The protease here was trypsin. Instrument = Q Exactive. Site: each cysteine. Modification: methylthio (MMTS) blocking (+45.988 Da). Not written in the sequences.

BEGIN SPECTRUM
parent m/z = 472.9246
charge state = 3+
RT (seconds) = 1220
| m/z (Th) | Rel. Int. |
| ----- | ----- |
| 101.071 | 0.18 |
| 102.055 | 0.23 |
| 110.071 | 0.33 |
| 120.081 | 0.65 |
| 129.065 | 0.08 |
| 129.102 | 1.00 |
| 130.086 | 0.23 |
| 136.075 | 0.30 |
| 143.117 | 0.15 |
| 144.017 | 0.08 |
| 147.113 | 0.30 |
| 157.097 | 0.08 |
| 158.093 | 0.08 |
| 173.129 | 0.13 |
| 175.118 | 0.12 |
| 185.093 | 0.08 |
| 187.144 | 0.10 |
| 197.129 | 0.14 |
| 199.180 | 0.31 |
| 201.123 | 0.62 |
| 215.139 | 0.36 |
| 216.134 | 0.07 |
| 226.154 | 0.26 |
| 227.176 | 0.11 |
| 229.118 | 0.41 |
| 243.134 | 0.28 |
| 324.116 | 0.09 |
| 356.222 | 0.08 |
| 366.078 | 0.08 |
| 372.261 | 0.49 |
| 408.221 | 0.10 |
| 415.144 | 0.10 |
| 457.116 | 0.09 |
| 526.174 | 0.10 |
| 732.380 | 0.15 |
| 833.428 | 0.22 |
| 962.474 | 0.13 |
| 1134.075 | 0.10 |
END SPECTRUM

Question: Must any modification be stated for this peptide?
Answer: No, nothing to report.

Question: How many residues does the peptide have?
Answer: The peptide is 13 residues long.

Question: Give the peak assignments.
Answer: {"y1 +K": 147.11, "y3 +PK": 372.26, "y7": 732.38, "y8 +T": 833.43, "y9 +E": 962.47, "b2 +VE": 229.12, "y1-H2O": 129.10, "y1-NH3": 130.09, "y8-H2O^2": 408.22, "a2": 201.12, "imm E": 102.06}

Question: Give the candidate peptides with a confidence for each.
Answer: {"VEILETGTSDPKK": 0.99}

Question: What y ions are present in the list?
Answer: y1, y3, y7, y8 and y9.

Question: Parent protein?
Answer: Protein hu-li tai shao (LOC103507470, A0A3Q0IUT6), residues 413 to 425.

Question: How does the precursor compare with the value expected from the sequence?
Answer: The expected m/z is 472.9242, making the error +0.8 ppm.